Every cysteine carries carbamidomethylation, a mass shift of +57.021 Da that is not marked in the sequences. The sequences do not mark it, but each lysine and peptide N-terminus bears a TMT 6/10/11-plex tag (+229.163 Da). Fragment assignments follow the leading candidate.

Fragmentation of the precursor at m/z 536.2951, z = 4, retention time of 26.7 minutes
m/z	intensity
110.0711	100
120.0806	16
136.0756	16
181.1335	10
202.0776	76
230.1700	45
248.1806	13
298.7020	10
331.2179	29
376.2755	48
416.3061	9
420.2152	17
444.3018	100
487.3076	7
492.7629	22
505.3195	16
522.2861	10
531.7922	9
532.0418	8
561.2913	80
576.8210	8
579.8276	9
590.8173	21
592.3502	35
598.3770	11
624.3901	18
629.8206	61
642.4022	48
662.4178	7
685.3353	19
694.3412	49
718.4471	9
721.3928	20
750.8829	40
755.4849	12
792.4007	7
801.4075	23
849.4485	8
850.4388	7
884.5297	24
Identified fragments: -
First choice: no reliable match

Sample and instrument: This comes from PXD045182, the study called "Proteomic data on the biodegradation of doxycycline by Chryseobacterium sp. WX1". Material from Chryseobacterium sp. P567 was analysed. A doxycycline-degrading bacterium, Chryseobacterium sp. WX1, was studied to understand the molecular basis of doxycycline degradation. Cells were grown in triplicate in degradation medium with or without doxycycline (50 mg/L) for 24 h, and proteomes were compared by TMT-labelled quantitative proteomics, with the pooled TMT sample fractionated into 14 runs. Conditions of this sample: strain: WX1; material: cells; time: 24 h; medium: doxycycline degradation medium. Digest: trypsin. The measurements used Orbitrap Exploris 480 as the mass spectrometer and HCD for fragmentation.